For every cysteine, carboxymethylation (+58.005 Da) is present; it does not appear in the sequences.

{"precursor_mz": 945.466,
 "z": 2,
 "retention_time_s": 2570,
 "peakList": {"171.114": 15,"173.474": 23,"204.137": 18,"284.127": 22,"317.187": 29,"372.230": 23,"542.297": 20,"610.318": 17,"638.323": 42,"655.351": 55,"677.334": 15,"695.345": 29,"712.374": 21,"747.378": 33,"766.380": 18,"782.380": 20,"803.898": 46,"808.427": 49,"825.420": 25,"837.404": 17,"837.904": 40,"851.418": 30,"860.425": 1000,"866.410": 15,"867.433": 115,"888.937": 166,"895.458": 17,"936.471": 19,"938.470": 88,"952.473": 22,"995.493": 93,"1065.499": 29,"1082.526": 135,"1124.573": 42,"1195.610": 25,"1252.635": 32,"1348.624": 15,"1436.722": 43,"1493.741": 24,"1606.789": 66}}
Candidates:
* IGP(ox)P(ox)GPSGISGP(ox)P(ox)GP(ox)P(ox)GPAGK [0.75]
* another sequence or form [0.25]
Annotation:
y2	204.137
y4	372.230
y6	542.297
y7	655.351
y8	712.374
y9	825.420
y10	938.470
y11	995.493
y12	1082.526
y13	1195.610
y14	1252.635
y16	1436.722
y17	1493.741
y17(2+)	747.378
y18	1606.789
y18(2+)	803.898
y19(2+)	860.425
y20(2+)	888.937
b2	171.114
b7	638.323
b8	695.345
b9	808.427
b10	895.458
y12-NH3	1065.499
y19-H2O(2+)	851.418
b8-H2O	677.334
precursor-H2O(2+)	936.471
int(GP(ox)P(ox))	284.127

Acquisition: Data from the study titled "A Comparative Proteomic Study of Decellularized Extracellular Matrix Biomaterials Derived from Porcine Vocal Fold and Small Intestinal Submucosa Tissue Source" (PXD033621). The specimen is from Sus scrofa. The proteins underwent trypsin digestion. Acquisition was done on Orbitrap Fusion.